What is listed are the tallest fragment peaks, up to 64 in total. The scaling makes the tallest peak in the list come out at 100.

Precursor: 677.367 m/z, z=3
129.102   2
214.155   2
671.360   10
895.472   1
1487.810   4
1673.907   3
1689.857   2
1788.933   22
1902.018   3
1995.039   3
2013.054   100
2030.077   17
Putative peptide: QIDSVKVWPRRPTGEVY (confidence 90%)
Formula: C92H144N26O26
Bonds covered: 4 of 16
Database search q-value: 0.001
Protein: Alpha-2-HS-glycoprotein (AHSG, P12763)
Species: Bos taurus
Neutral mass: 2029.079 Da
Annotated peaks: 1487.810: y12, 1673.907: y14, 1788.933: y15, 1902.018: y16, 214.155: a2, 2030.077: prec

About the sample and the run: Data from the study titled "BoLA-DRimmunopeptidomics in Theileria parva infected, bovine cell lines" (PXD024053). Sample from Bos taurus. Which protease was used? None; the peptides were measured undigested.